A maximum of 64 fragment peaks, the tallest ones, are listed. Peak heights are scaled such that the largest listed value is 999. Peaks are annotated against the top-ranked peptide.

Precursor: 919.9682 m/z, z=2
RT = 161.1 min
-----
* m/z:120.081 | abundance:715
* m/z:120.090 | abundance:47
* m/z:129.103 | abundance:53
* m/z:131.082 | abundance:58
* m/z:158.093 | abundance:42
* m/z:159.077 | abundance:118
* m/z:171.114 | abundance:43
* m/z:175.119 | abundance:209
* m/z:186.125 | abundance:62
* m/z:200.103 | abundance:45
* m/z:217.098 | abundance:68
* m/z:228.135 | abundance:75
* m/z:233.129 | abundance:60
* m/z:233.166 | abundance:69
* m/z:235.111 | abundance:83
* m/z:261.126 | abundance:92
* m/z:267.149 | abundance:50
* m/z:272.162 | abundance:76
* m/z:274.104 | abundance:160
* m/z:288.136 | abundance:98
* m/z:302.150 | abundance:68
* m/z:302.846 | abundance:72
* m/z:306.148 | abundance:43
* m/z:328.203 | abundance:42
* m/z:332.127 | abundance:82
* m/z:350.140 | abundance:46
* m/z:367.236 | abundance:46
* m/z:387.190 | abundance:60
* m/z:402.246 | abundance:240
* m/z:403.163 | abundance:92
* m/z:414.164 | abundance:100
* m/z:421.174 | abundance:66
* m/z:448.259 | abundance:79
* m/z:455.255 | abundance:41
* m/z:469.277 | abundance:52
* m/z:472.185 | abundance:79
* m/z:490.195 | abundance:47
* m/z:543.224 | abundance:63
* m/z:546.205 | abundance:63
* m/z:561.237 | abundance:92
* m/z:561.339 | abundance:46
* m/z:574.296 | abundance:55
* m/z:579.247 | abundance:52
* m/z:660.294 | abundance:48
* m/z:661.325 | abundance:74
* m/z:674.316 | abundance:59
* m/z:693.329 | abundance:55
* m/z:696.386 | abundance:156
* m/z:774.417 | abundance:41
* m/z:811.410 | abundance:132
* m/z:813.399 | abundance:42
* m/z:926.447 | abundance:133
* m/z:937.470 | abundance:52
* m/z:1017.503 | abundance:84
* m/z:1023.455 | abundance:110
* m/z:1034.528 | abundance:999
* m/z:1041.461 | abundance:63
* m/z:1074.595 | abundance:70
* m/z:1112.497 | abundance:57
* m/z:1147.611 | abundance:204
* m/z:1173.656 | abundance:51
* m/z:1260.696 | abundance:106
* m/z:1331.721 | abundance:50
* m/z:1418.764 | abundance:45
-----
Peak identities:
175.119 → y1 +R
402.246 → y3 +NI
574.296 → y5 +GD
661.325 → y6 +S
774.417 → y7 +L
937.470 → y8 +Y
1034.528 → y9 +P
1147.611 → y10 +L
1260.696 → y11 +L
1418.764 → y13 +SA
159.077 → b2 +SA
274.104 → b3 +D
421.174 → b4 +F
579.247 → b6 +SA
158.093 → y1-NH3
1017.503 → y9-NH3
403.163 → b4-H2O
490.195 → b5-H2O
561.237 → b6-H2O
674.316 → b7-H2O
131.082 → a2
228.135 → int NI
233.129 → int PY-CO
261.126 → int PY
272.162 → int SAL
288.136 → int FSA-H2O
306.148 → int FSA
120.081 → F immonium
Candidate: SADFSALLPYLSGDNIR
How sure: 0.99
Molecular formula: C82H127N21O27 | Calculated mass: 1837.9210 Da | Precursor mass error: +0.4 ppm | Cleavages seen: 12 of 16 | Source protein: UDP-N-acetylmuramoylalanine--D-glutamate ligase (murD, B4F113) | Position in protein: 348-364 | Taxon: Proteus mirabilis | Residues whose order the peaks leave open: S1-A2, S5-A6, G13-D14, N15-I16
Looks chimeric with: LGAAGVVVVGSGIQAIFGPK, 2+, precursor 920.54. Ions: b2 171.114, y4 448.259, b6 469.277, y5 561.339, y11 1074.595

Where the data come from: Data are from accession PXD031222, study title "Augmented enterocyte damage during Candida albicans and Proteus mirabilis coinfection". Organisms in this study: Candida albicans and Proteus mirabilis HI4320. Sample details: strain: HI4320; medium: KBM cell culture medium; treatment: none (unconditioned medium); time: 5 h. The proteins underwent trypsin digestion. MS/MS acquired on Q Exactive HF.